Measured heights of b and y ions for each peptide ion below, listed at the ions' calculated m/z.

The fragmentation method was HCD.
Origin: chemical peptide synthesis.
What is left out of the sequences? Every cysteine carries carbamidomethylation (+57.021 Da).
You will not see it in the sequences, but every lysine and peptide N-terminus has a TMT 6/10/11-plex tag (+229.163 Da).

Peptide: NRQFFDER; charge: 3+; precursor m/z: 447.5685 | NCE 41
<175.12, 47> = y(1)
<250.66, 11> = b(2)^2
<304.16, 100> = y(2)
<314.69, 6> = b(3)^2
<344.21, 16> = b(1)
<388.22, 5> = b(4)^2
<419.19, 13> = y(3)
<461.76, 4> = b(5)^2
<500.31, 19> = b(2)
<519.27, 15> = b(6)^2
<566.26, 14> = y(4)
<713.33, 7> = y(5)
<841.38, 4> = y(6)

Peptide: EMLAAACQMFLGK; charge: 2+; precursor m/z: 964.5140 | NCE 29
<359.21, 53> = b(1)
<376.28, 32> = y(1)
<433.30, 94> = y(2)
<490.25, 69> = b(2)
<546.38, 47> = y(3)
<603.34, 91> = b(3)
<674.37, 100> = b(4)
<693.45, 49> = y(4)
<745.41, 87> = b(5)
<785.41, 2> = y(12)^2
<816.45, 62> = b(6)
<824.49, 37> = y(5)
<952.55, 28> = y(6)
<976.48, 24> = b(7)
<1104.54, 34> = b(8)
<1112.58, 60> = y(7)
<1183.62, 73> = y(8)
<1235.58, 38> = b(9)
<1254.65, 75> = y(9)
<1325.69, 75> = y(10)
<1382.65, 37> = b(10)
<1438.77, 32> = y(11)
<1495.73, 33> = b(11)
<1552.75, 11> = b(12)
<1569.82, 28> = y(12)

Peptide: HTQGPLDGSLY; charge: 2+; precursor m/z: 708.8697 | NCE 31
<182.08, 15> = y(1)
<295.17, 18> = y(2)
<367.23, 18> = b(1)
<375.71, 24> = b(5)^2
<432.25, 45> = b(6)^2
<468.28, 22> = b(2)
<489.76, 100> = b(7)^2
<518.27, 67> = b(8)^2
<561.79, 51> = b(9)^2
<596.34, 62> = b(3)
<653.36, 73> = b(4)
<750.41, 4> = b(5)
<764.38, 4> = y(7)
<821.40, 4> = y(8)
<863.49, 31> = b(6)
<978.52, 42> = b(7)
<1035.54, 22> = b(8)
<1122.57, 42> = b(9)
<1235.66, 5> = b(10)

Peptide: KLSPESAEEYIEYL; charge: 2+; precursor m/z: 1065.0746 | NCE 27
<132.10, 2> = y(1)
<295.17, 6> = y(2)
<424.21, 1> = y(3)
<586.36, 2> = b(7)^2
<587.43, 2> = b(1)
<650.88, 7> = b(8)^2
<700.51, 2> = b(2)
<715.40, 38> = b(9)^2
<787.54, 4> = b(3)
<796.93, 74> = b(10)^2
<853.47, 52> = b(11)^2
<918.00, 100> = b(12)^2
<999.53, 23> = b(13)^2
<1013.64, 2> = b(5)
<1171.71, 2> = b(7)
<1300.75, 2> = b(8)
<1429.79, 3> = b(9)
<1592.86, 2> = b(10)

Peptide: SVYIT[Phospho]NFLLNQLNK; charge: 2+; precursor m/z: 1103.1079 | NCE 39
<317.20, 86> = b(1)
<376.28, 60> = y(1)
<416.27, 100> = b(2)
<490.32, 58> = y(2)
<579.33, 98> = b(3)
<603.40, 34> = y(3)
<692.42, 26> = b(4)
<731.46, 17> = y(4)
<845.50, 31> = y(5)
<958.59, 22> = y(6)
<1071.67, 12> = y(7)
<1218.74, 7> = y(8)
<1332.78, 8> = y(9)